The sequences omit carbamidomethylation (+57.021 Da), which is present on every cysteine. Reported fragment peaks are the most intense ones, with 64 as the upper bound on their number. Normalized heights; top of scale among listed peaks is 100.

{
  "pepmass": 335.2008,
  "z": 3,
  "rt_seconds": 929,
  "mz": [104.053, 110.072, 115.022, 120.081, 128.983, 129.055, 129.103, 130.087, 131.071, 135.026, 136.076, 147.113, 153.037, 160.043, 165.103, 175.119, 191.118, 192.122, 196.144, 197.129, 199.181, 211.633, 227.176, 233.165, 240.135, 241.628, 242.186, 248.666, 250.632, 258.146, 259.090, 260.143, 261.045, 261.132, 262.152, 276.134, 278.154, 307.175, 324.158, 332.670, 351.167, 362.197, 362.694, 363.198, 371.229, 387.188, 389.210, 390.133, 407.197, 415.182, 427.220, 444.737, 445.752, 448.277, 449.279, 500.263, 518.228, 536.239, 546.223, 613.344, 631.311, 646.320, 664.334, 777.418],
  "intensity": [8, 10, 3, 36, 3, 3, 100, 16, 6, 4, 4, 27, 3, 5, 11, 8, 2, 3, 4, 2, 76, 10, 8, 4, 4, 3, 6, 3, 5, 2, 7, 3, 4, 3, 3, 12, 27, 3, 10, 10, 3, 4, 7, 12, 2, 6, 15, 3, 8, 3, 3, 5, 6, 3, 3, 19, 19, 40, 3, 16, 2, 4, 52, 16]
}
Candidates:
* LILKEEMK: near certain, 99%
Modified residues: none
Error: +2.2 ppm
Matched intensity: 66%
Bond coverage: 7 of 7
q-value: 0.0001
Precursor neutral mass: 1002.581 Da
Stretches of unproven order: none
Peak labels:
| m/z | ion |
|---|---|
| 104.053 | Imm-M |
| 129.103 | y(1)-H2O |
| 130.087 | y(1)-NH3 |
| 147.113 | y(1) |
| 199.181 | a(2) |
| 227.176 | b(2) |
| 240.135 | internal-KE-H2O |
| 242.186 | internal-LK |
| 258.146 | internal-KE |
| 260.143 | y(2)-H2O |
| 278.154 | y(2) |
| 324.158 | y(5)-NH3++ |
| 332.670 | y(5)++ |
| 371.229 | internal-LKE |
| 387.188 | internal-KEE |
| 389.210 | y(6)++ |
| 390.133 | internal-EEM |
| 407.197 | y(3) |
| 445.752 | y(7)++ |
| 518.228 | y(4)-H2O |
| 536.239 | y(4) |
| 646.320 | y(5)-H2O |
| 664.334 | y(5) |
| 777.418 | y(6) |

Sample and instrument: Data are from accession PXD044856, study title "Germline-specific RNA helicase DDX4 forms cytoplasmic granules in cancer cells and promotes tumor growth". Sample from Homo sapiens. Recorded for this sample: treatment: anti-DDX4 immunoprecipitation; extract: immunoprecipitate. Cleavage enzyme: trypsin. Spectra from LTQ Orbitrap Elite, fragmentation method HCD.